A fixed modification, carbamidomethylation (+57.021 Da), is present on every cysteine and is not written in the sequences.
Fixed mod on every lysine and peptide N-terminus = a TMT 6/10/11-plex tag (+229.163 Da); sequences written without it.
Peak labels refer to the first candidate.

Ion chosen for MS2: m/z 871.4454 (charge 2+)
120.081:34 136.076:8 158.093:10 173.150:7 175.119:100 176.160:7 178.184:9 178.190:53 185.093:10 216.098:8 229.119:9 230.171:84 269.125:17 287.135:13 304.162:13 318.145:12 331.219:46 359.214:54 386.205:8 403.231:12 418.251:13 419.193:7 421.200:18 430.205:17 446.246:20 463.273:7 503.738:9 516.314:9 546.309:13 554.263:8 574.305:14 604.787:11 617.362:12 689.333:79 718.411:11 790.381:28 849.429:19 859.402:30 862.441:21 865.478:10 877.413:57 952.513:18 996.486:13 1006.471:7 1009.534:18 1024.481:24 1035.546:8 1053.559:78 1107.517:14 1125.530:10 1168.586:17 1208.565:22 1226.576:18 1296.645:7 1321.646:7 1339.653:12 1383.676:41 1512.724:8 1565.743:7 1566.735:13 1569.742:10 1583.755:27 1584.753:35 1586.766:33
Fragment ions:
y1 +R: 175.119
y2 +E: 304.162
y3 +V: 403.231
y4 +L: 516.314
y5 +T: 617.362
y6 +T: 718.411
y7 +F: 865.478
y8 +S: 952.513
y9 +T: 1053.559
y10 +D: 1168.586
y11 +Q: 1296.645
y12 +S: 1383.676
b1 +E: 359.214
b2 +S: 446.246
b3 +Q: 574.305
b4 +D: 689.333
b5 +T: 790.381
b6 +S: 877.413
b7 +F: 1024.481
b8 +T: 1125.530
b9 +T: 1226.576
b10 +L: 1339.653
y1-NH3: 158.093
y2-NH3: 287.135
y3-NH3: 386.205
y9-H2O: 1035.546
b6-H2O: 859.402
b7-H2O: 1006.471
b8-H2O: 1107.517
b9-H2O: 1208.565
b10-H2O: 1321.646
a1: 331.219
a2: 418.251
a3: 546.309
a7: 996.486
prec-H2O 2+: 862.441
int SQ: 216.098
int VE: 229.119
Imm-F: 120.081
whole tag: 230.171
Possible identities: {"ESQDTSFTTLVER": "near certain"}
Modifications: only the fixed ones
Precursor mass error: +1.7 ppm
Intensity explained: 73%
Backbone bonds with an ion: 12 of 12
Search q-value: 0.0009
Source protein: Glutamine--fructose-6-phosphate aminotransferase [isomerizing] 1 (GFPT1, Q06210)
Residues: 164-176
Species: Homo sapiens
Measured neutral mass: 1740.876 Da

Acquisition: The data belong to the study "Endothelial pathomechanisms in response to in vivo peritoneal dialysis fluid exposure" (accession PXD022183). Sample from Homo sapiens. Proteolysis was carried out with trypsin. Instrument: Q Exactive, HCD.